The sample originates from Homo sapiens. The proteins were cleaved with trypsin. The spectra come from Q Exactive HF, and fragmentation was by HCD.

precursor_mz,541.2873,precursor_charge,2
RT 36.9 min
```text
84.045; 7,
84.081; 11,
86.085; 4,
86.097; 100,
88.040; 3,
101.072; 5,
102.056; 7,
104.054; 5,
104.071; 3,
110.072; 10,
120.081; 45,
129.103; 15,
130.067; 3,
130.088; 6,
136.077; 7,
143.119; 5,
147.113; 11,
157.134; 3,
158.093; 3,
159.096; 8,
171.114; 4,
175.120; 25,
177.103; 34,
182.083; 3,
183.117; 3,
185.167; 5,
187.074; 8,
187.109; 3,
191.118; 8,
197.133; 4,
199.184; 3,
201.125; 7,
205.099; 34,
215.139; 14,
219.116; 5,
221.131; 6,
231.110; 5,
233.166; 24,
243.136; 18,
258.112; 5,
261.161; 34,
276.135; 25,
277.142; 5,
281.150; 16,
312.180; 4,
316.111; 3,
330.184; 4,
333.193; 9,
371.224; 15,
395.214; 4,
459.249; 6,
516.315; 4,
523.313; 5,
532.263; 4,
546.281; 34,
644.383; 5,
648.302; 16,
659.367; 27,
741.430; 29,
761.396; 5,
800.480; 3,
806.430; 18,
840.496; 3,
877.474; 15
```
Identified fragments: 175.120 = y1 +R, 312.180 = y2 +H, 459.249 = y3 +F, 546.281 = y4 +S, 659.367 = y5 +I, 330.184 = y5^2+, 806.430 = y6 +F, 877.474 = y7 +A, 205.099 = b2 +GF, 276.135 = b3 +A, 158.093 = y1-NH3, 177.103 = a2, 191.118 = internal FA-CO, 201.125 = internal IS, 219.116 = internal FA, 233.166 = internal FI-CO, 261.161 = internal FI, 86.097 = imm. L/I, 110.072 = imm. H, 120.081 = imm. F
Candidate: GFAFISFHR [0.99]
Modifications: none
Theoretical neutral mass: 1080.5505 Da
Bond coverage: 7 of 8
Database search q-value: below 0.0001
Protein: Eukaryotic translation initiation factor 3 subunit G (EIF3G, O75821)
Organism: Homo sapiens
Measured neutral mass: 1080.560 Da
Stretches of unproven order: G1-F2